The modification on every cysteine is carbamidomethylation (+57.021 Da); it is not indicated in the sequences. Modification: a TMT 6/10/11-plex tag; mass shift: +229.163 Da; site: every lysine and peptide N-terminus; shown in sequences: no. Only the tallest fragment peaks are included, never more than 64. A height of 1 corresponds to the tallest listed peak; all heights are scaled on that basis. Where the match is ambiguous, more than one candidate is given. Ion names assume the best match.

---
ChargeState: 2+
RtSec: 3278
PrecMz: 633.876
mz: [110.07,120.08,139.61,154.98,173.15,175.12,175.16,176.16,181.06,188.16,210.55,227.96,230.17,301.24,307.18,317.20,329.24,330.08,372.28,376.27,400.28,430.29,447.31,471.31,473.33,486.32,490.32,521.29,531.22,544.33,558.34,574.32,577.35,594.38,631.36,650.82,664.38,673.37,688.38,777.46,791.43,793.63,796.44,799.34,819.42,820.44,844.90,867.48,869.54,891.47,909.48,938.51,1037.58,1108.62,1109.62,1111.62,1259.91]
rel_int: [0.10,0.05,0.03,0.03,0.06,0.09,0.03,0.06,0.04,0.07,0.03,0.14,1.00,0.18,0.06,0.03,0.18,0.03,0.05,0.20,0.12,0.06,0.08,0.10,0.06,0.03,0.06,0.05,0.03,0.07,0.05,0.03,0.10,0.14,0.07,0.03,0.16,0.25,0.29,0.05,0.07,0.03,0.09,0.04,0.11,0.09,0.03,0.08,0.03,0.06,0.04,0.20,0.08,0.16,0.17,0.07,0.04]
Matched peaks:
230.17 → whole tag
673.37 → b_5+
938.51 → y_7+
376.27 → y_1+
301.24 → a_1+
329.24 → b_1+
594.38 → y_3+
400.28 → b_2+
577.35 → y_3-NH3+
471.31 → b_3+
820.44 → b_6+
796.44 → y_5+
867.48 → y_6+
447.31 → y_2+
891.47 → b_7+
430.29 → y_2-NH3+
120.08 → Imm-F
558.34 → b_4+
372.28 → a_2+
Interpretation: VAASDFAK
Assignment confidence: 0.99
Alternative assignments: -
Modifications: only the fixed ones
Chemical formula: C52[13C]8H97N11[15N]2O16
Share of listed intensity explained: 54%
Bonds covered: 7 of 7
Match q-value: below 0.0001
Organism: Drosophila melanogaster
Neutral mass: 1265.737 Da
Order taken from the database: none

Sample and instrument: organism=Drosophila melanogaster. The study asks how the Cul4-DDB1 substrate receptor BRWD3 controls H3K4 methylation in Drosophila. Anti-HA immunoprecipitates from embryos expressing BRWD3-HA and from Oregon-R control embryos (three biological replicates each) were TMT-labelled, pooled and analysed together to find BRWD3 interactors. The sample: material: embryos; time: 18-24 h after egg laying; extract: anti-HA immunoprecipitation; mixed conditions: BRWD3-HA IP and Oregon-R control IP, 3 replicates each. Protease for the digest: trypsin. Setup: Orbitrap Fusion, HCD.